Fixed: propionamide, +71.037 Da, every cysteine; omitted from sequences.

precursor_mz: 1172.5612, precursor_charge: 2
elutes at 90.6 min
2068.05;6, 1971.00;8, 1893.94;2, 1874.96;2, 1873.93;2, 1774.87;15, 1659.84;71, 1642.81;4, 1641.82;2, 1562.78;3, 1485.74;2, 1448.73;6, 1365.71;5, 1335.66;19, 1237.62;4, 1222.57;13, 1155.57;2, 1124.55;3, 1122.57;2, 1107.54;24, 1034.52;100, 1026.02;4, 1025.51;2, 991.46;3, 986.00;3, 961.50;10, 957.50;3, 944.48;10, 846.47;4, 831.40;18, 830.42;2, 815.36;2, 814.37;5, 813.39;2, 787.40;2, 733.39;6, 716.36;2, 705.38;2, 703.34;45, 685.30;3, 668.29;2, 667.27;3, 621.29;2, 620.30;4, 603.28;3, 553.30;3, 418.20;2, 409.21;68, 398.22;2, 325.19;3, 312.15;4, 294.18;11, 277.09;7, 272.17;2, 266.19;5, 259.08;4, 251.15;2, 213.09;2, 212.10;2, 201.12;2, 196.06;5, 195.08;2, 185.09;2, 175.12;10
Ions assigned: y1 (175.12), int(PS) (185.09), int(PN) (212.10), b2-CH4SO (213.09), b2-H2O (259.08), b2 (277.09), int(PPV) (294.18), int(PVD) (312.15), int(PNI) (325.19), int(PPVD) (409.21), y3 (418.20), int(PNILD) (553.30), y10-NH3²⁺ (603.28), int(PPVDPN) (620.30), b6-H2O (667.27), y6 (703.34), y12-NH3²⁺ (716.36), y7-H2O (813.39), y7-NH3 (814.37), y14²⁺ (830.42), y7 (831.40), y8 (944.48), y17²⁺ (986.00), b9-H2O (991.46), y18-H2O²⁺ (1025.51), y18-NH3²⁺ (1026.02), y18²⁺ (1034.52), y9 (1107.54), y10 (1222.57), y11 (1335.66), y12 (1448.73), y13 (1562.78), y14-H2O (1641.82), y14-NH3 (1642.81), y14 (1659.84), y15 (1774.87), y16 (1873.93), y17 (1971.00), y18 (2068.05)
Top candidate: EM(ox)PPVDPNILDYIQPSTQDR
Match probability: 99%
Mods: oxidation on M2
Calculated monoisotopic mass: 2343.1053 Da
Backbone bonds with an ion: 15 of 19
Protein: RNA-binding protein 6 (RBM6, P78332)
Residues: 284-303

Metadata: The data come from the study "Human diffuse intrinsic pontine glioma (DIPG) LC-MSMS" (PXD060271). Taxonomy: Homo sapiens. enzyme=trypsin. Fragmentation by HCD; spectra measured on Q Exactive HF.